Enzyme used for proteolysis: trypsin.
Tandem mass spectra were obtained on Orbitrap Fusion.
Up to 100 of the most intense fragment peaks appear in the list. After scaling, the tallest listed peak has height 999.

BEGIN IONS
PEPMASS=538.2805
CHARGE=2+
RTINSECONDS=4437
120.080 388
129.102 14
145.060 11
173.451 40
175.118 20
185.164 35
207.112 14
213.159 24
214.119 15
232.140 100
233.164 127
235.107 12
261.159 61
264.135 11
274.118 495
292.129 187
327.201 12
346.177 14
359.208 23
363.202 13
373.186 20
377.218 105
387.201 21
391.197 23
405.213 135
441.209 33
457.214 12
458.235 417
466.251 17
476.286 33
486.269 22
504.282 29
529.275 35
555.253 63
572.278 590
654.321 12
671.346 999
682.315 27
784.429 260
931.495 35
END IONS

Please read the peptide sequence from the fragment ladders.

The uncharged mass of the precursor at m/z 538.2805 (2+) is 1074.546 Da.

Starting from water plus a proton (19.018), the y series reads from the C-terminus:
y1 175.118: +156.100 = R
y2 232.140: +57.022 = G
y4 458.235: +226.095 = a gap (could be E + P, in either order)
y5 572.278: +114.043 = N
y6 671.346: +99.068 = V
y7 784.429: +113.083 = L/I
y8 931.495: +147.066 = F
Remaining mass between the last y ion and MH+: 144.06 = a gap (could be G + S, in either order)

b fragments, read from the N-terminus, starting with one proton (1.007):
b2 145.060: +144.053 = a gap (could be G + S, in either order)
b3 292.129: +147.069 = F
b4 405.213: +113.084 = L/I
b5 504.282: +99.069 = V

Combined: [144.053 Da]FLVN[226.095 Da]GR. These steps give only the mass of each gap. Each L may be isoleucine.

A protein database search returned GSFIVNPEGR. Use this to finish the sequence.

GS weighs 144.053, for the gap of 144.053.
PE weighs 226.095, for the gap of 226.095.
Whole peptide: calculated 1074.546 Da, measured 1074.546.

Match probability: 0.99
Assignments: {"671.346": "y6+", "572.278": "y5+", "274.118": "b3-H2O+", "458.235": "y4+", "120.080": "F immonium", "784.429": "y7+", "292.129": "b3+", "405.213": "b4+", "233.164": "internal-FI-CO", "377.218": "a4+", "232.140": "y2+", "555.253": "y5-NH3+", "261.159": "internal-FI", "931.495": "y8+", "185.164": "internal-IV-CO", "529.275": "p-H2O++", "441.209": "y4-NH3+", "476.286": "a5+", "504.282": "b5+", "213.159": "internal-IV", "486.269": "b5-H2O+", "387.201": "b4-H2O+", "175.118": "y1+", "466.251": "y8++", "214.119": "internal-VN", "207.112": "internal-SF-CO", "235.107": "internal-SF", "327.201": "internal-IVN", "654.321": "y6-NH3+", "264.135": "a3+", "145.060": "b2+"}